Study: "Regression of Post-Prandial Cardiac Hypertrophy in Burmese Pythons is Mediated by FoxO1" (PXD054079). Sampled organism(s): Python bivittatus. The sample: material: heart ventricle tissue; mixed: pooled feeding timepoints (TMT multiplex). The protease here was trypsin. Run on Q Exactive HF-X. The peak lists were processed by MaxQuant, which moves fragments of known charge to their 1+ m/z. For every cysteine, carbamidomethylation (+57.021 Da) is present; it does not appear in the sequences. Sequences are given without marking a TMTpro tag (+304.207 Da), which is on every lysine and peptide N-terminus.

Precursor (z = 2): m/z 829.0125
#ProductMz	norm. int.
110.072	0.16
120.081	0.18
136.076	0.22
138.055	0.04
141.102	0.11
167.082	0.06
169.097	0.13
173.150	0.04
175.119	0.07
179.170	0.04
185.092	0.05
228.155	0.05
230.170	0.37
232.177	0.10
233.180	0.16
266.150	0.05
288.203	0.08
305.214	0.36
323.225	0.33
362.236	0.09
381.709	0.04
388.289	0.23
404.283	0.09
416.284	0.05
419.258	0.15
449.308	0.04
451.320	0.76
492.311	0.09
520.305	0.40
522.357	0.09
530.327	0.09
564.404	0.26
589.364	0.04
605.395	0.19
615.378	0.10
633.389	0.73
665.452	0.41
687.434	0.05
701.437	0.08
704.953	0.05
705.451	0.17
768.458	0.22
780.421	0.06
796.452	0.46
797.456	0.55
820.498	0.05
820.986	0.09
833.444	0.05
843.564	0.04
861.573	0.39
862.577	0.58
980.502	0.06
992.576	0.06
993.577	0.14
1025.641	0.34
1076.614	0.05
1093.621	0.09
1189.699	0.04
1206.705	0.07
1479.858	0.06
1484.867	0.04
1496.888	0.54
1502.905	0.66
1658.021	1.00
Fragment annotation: {"136.076": "imm(Y)", "305.214": "intact tag", "362.236": "b1", "419.258": "b2", "451.320": "y1", "492.311": "a3", "520.305": "b3", "564.404": "y2", "605.395": "a4", "615.378": "b4-H2O", "633.389": "b4", "665.452": "y3", "768.458": "a5", "796.452": "b5", "820.498": "parent-NH3 2+", "843.564": "y5-H2O", "861.573": "y5", "992.576": "b7", "1093.621": "b8", "1206.705": "b9"}
ID: GGTIYPVTLK (prob. 0.99)
Elemental formula: C65[13C]14H131N13[15N]4O20
Theoretical neutral mass: 1656.0107 Da
Precursor error: -0.2 ppm
Explained intensity: 41%
Bonds covered: 8 of 9
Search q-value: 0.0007
Observed mass: 1656.010 Da